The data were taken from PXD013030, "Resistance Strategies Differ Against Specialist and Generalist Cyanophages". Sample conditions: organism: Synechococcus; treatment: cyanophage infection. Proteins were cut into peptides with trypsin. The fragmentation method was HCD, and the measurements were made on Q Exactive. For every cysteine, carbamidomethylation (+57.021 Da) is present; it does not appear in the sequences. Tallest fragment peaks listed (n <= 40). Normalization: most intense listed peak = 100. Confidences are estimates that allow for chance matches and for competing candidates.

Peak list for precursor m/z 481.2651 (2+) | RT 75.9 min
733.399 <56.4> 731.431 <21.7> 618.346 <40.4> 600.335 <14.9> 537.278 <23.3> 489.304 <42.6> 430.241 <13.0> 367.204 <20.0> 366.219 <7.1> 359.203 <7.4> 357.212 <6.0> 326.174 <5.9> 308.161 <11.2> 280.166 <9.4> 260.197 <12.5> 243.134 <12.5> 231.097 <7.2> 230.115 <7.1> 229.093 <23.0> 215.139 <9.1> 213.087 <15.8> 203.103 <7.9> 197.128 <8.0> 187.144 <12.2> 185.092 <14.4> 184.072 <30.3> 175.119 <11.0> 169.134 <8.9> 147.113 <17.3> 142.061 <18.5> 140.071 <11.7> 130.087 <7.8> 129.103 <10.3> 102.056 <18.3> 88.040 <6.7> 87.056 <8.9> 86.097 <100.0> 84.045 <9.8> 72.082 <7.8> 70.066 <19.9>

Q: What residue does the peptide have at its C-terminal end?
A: K, that is, lysine.

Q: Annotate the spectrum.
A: 147.113: y1 +K, 260.197: y2 +I, 489.304: y4 +TQ, 618.346: y5 +E, 731.431: y6 +L, 366.219: y6++, 231.097: b2 +ET, 129.103: y1-H2O, 130.087: y1-NH3, 600.335: y5-H2O, 357.212: y6-H2O++, 213.087: b2-H2O, 326.174: b3-H2O, 102.056: a1, 203.103: a2, 187.144: TL-CO internal, 197.128: TL-H2O internal, 215.139: TL internal, 230.115: TQ internal, 243.134: LE internal, 84.045: imm E-H2O, 86.097: imm L/I

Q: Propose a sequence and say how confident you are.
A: {"ETLETQIK": 0.99}

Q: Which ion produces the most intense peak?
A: The peak at m/z 86.097 comes from imm L/I, that is, the immonium ion of leucine or isoleucine.

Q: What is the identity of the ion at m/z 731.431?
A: The ion observed at m/z 731.431 is y6. It represents the last 6 residues (LETQIK), charge 1+.

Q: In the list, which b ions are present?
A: b2.